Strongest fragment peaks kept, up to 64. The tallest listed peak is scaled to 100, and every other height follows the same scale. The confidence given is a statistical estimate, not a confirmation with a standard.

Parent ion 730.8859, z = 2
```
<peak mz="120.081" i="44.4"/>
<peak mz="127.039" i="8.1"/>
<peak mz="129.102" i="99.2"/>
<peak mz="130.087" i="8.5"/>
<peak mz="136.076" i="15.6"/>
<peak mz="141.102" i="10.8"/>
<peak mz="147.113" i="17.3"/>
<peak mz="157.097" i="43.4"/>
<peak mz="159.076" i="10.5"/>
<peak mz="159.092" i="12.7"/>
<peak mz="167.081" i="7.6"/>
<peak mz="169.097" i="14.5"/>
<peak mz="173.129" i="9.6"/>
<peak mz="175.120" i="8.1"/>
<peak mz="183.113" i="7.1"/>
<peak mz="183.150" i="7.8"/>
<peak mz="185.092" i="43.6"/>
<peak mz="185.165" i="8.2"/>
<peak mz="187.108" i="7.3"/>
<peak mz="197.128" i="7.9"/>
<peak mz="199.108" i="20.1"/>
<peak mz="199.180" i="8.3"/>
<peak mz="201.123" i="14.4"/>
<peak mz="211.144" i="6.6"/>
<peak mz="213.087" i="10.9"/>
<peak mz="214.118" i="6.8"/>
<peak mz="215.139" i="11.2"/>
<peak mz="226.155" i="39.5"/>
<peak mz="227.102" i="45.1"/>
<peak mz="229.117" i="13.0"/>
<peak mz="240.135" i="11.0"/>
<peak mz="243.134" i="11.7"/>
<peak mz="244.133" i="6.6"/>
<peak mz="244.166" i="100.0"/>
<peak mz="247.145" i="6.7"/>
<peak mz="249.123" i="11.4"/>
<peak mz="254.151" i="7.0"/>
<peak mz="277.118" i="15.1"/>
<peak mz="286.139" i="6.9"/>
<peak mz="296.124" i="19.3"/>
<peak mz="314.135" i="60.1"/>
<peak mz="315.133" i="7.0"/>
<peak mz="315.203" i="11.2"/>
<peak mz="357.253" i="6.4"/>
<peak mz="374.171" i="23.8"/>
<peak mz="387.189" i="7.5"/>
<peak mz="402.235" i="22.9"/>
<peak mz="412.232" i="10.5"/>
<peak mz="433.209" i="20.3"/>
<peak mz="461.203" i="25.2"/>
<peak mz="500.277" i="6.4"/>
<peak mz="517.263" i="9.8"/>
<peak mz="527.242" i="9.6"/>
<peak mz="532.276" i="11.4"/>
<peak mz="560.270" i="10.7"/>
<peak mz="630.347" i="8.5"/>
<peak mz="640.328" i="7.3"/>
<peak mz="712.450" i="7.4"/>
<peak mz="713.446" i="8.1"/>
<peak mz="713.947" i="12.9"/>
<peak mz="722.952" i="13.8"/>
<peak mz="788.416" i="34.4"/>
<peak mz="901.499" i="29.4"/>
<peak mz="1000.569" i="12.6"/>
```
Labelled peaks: 120.08 imm F; 129.10 y1-18; 130.09 y1-17; 141.10 internal AP-28; 147.11 y1; 157.10 a2; 159.08 internal GT; 167.08 b2-18; 169.10 internal AP; 185.09 b2; 197.13 internal TL-18; 199.11 internal PE-28; 201.12 internal LD-28; 215.14 internal TL; 226.16 y2-18; 227.10 internal PE; 229.12 internal LD; 244.17 y2; 247.15 internal FV; 249.12 internal EF-28; 277.12 internal EF; 286.14 a3; 296.12 b3-18; 314.14 b3; 315.20 y3; 374.17 internal PEF; 387.19 internal GTLD; 402.24 y4; 433.21 a4; 461.20 b4; 517.26 y5; 532.28 a5; 560.27 b5; 630.35 y6; 788.42 y8; 901.50 y9; 1000.57 y10
Candidate: SPEFVLGTLDSAPK
Match confidence: 99%
Modified residues: none
Precursor mass error: +0.9 ppm
Matched intensity: 79%
Source protein: Pyridoxamine 5'-phosphate oxidase Alr4036 family FMN-binding domain-containing protein (AA0117_g9506, A0A177D5B8)
Residues: 29-42
Neutral mass: 1459.757 Da
Order not shown by the fragments: S1-P2, G7-T8

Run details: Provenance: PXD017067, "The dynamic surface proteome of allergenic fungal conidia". Sample details: organism: Alternaria alternata; material: resting conidia. Proteolysis: trypsin. Spectrometer: Q Exactive.